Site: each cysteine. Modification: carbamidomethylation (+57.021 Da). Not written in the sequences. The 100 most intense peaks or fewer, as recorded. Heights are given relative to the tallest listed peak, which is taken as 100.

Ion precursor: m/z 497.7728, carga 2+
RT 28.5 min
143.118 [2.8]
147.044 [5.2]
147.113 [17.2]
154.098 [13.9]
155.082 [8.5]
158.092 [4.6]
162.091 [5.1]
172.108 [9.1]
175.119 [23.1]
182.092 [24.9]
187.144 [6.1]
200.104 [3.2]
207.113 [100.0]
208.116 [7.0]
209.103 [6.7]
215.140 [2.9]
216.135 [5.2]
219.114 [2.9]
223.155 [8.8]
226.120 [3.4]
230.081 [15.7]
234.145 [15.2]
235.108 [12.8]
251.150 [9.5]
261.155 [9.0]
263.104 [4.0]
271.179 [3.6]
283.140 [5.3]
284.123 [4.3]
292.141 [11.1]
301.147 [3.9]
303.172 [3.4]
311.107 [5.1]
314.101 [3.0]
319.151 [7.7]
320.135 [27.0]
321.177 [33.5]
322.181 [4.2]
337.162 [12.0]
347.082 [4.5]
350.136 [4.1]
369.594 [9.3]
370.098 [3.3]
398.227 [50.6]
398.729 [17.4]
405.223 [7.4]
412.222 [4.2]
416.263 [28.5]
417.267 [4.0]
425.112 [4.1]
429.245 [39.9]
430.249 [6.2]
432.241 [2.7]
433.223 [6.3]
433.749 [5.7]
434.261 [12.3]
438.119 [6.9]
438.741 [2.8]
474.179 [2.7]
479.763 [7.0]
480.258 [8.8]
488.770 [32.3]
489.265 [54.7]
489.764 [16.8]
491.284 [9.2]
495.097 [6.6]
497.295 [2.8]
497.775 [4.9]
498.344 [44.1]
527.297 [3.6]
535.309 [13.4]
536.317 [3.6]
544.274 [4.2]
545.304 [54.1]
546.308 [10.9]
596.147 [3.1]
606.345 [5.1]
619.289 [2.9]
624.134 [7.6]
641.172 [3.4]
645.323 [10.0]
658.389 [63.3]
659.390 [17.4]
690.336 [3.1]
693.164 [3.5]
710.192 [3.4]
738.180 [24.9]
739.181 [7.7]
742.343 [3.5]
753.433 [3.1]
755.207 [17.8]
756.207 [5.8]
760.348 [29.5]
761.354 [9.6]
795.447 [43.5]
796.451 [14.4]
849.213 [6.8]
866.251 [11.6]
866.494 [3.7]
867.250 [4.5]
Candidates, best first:
1. QAHLEGALR - 0.99
Modifications: none
Chemical formula: C42H71N15O13
Mass error: -4.6 ppm
Taxon: Mus musculus
Order taken from the database: G6-L8
Fragment ions: 158.092 (y1-NH3), 172.108 (a2), 175.119 (y1), 182.092 (b2-H2O), 200.104 (b2), 209.103 (int(AH)), 223.155 (int(HL-CO)), 251.150 (int(HL)), 271.179 (y2-NH3), 319.151 (b3-H2O), 320.135 (b3-NH3), 337.162 (b3), 398.227 (y7 2+), 398.729 (y7 2+ isotope), 416.263 (y4), 417.267 (y4 isotope), 432.241 (b4-H2O), 433.223 (b4-NH3), 433.749 (y8 2+), 488.770 (precursor-H2O 2+), 489.265 (precursor-NH3 2+), 489.764 (precursor-NH3 2+ isotope), 497.775 (precursor 2+), 527.297 (y5-H2O), 545.304 (y5), 546.308 (y5 isotope), 619.289 (b6-NH3), 658.389 (y6), 659.390 (y6 isotope), 795.447 (y7), 796.451 (y7 isotope), 866.494 (y8)

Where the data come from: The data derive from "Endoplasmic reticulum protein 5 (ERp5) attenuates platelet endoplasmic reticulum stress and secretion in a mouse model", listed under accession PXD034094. Organism(s): Mus musculus. The sample: genotype: wild type; material: platelet releasate; treatment: thrombin 0.5 U/ml; time: 5 min; sex: male. Proteins were digested with trypsin. Instrument and fragmentation method: Q Exactive HF, HCD.